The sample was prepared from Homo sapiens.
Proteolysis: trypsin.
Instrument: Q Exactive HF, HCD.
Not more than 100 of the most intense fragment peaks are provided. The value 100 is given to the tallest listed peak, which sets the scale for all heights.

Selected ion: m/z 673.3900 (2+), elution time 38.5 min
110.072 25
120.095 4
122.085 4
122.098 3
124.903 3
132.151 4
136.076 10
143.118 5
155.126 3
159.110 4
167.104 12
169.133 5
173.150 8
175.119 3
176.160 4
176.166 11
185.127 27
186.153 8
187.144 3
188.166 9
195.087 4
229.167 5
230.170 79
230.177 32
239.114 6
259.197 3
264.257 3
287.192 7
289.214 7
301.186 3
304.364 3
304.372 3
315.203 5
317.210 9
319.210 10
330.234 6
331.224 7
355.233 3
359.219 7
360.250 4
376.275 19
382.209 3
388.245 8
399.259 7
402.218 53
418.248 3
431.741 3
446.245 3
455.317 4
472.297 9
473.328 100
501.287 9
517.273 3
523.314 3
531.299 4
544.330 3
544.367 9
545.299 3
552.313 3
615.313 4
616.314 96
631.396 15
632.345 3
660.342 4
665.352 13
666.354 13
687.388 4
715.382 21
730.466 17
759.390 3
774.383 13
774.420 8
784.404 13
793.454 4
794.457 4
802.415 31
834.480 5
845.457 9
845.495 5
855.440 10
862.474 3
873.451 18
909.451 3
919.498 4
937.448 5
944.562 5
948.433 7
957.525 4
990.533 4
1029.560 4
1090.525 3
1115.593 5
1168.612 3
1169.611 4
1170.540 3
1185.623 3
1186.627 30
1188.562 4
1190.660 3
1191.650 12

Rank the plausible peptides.
(+229.16)-GDVDVSAPK(+229.16)
Reliability: confident, 99%

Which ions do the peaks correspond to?
* 230.170 = tag ion
* 259.197 = a1
* 287.192 = b1
* 376.275 = y1
* 402.218 = b2
* 455.317 = y2-H2O
* 473.328 = y2
* 501.287 = b3
* 544.367 = y3
* 616.314 = b4
* 631.396 = y4
* 687.388 = a5
* 715.382 = b5
* 730.466 = y5
* 774.420 = a6
* 784.404 = b6-H2O
* 802.415 = b6
* 845.457 = a7
* 845.495 = y6
* 855.440 = b7-H2O
* 873.451 = b7
* 944.562 = y7

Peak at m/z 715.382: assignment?
For m/z 715.382, the assignment is b5: the first 5 residues (GDVDV), charge 1+.

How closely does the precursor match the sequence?
A theoretical m/z of 673.3900 puts the error at 0.0 ppm.

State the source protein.
Neuroblast differentiation-associated protein AHNAK (AHNAK, Q09666), residues 2328 to 2336.

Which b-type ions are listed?
b1, b2, b3, b4, b5, b6 and b7.